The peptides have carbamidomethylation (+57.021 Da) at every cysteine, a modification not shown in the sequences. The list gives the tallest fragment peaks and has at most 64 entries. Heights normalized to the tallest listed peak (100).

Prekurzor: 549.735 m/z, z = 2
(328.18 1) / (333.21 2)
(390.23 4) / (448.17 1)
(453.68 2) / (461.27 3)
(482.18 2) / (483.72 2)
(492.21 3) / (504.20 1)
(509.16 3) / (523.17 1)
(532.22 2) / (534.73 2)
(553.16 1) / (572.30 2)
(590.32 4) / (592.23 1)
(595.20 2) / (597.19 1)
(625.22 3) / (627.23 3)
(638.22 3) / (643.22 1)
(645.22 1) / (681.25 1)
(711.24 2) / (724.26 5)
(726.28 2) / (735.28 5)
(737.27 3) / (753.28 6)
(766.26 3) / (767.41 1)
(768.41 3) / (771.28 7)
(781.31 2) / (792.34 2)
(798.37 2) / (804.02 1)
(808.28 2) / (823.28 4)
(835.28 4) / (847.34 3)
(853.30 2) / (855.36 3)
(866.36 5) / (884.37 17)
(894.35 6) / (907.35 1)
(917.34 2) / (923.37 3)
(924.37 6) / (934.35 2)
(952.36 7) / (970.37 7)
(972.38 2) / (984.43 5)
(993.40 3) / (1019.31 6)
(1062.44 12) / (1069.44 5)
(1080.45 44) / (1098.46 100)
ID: DVLQEAGSVK with an iron(III) ion in place of three protons (+52.911 Da); the site is not settled [probable, 90%]
Protein: Small ribosomal subunit protein uS7 domain-containing protein (PDIGIT_LOCUS9703, A0A9W4UJR7); Protein positions: 20-29; Precursor neutral mass: 1097.455 Da
Matched peaks: 1098.46: p, 884.37: y8, 952.36: b9, 771.28: y7, 753.28: y7-18, 866.36: y8-18, 390.23: y4, 835.28: b8-18, 461.27: y5, 766.26: b7, 492.21: y9(2+), 625.22: y6-18, 853.30: b8, 333.21: y3, 483.72: y9-17(2+), 934.35: b9-18, 643.22: y6, 523.17: internal VLQE(fe)

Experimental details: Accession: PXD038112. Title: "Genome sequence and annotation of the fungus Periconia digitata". Species: Periconia digitata. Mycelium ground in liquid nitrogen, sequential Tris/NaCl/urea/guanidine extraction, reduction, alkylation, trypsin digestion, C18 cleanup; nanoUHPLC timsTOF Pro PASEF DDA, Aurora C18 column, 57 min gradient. Experimental condition: strain: Y3 (CNCM I-4278); material: mycelium. Protein cleavage by trypsin. Instrument used: timsTOF Pro.